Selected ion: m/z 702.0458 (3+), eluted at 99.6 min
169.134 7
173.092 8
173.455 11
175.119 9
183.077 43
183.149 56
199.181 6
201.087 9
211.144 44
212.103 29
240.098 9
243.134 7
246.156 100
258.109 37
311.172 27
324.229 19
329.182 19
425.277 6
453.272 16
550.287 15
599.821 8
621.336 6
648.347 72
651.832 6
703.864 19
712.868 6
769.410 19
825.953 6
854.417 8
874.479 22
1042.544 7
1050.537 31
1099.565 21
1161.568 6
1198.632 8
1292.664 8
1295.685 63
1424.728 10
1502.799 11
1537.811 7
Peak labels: y1 = 175.119, y2 = 246.156, y5 = 621.336, y5^2 = 311.172, y9 = 1042.544, y10 = 1099.565, y10^2 = 550.287, y11 = 1198.632, y11^2 = 599.821, y12 = 1295.685, y12^2 = 648.347, y13 = 1424.728, y13^2 = 712.868, y14 = 1537.811, y14^2 = 769.410, y15^2 = 825.953, y16^2 = 874.479, b2 = 201.087, b3 = 258.109, y13-H2O^2 = 703.864, b2-H2O = 183.077, b3-H2O = 240.098, a2 = 173.092, internal PI-CO = 183.149, internal PI = 211.144, internal LE = 243.134, internal PIL = 324.229, internal PILE = 453.272
Putative peptide: EAGVPILEPVGGH[Carbamidomethyl]AVFLDAR
Match probability: 0.70
Close rivals: none close

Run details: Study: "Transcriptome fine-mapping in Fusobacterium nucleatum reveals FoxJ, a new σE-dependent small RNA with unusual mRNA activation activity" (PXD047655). Sample organism: Fusobacterium nucleatum subsp. nucleatum ATCC 23726. The sample: strain: ATCC 23726; material: cells; genome: NZ_CP028109.1. Proteins were digested with trypsin. Tandem mass spectra were obtained on Orbitrap Fusion by means of HCD fragmentation.